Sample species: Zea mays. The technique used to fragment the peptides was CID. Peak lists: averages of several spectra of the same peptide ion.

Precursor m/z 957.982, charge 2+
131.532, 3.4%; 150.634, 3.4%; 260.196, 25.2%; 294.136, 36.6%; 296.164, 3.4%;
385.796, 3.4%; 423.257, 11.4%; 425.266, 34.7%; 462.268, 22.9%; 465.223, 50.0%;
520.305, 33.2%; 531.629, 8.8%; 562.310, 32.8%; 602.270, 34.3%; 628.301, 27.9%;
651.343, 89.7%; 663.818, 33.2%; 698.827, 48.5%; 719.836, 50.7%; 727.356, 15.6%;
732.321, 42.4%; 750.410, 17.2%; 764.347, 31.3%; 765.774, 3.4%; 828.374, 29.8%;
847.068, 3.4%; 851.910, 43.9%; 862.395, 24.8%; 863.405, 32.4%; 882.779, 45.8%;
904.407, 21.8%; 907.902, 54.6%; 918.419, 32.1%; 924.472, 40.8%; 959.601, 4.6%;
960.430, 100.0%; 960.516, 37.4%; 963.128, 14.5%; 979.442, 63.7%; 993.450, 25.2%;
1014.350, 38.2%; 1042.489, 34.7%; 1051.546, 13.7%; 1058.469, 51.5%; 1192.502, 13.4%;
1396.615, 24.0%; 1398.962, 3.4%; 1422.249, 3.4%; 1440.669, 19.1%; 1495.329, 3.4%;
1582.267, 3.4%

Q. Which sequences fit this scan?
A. LYVVDHHDWVMPYLK
Reliability: secure, 98%
Competing matches: none

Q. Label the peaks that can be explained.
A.
mz,ion
260.196,y2
423.257,y3
520.305,y4
651.343,y5
750.410,y6
1051.546,y8
1440.669,y11
727.356,b6
979.442,b8
828.374,b13(2+)

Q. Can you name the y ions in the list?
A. y2, y3, y4, y5, y6, y8 and y11.

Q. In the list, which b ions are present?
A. b6, b8 and b13.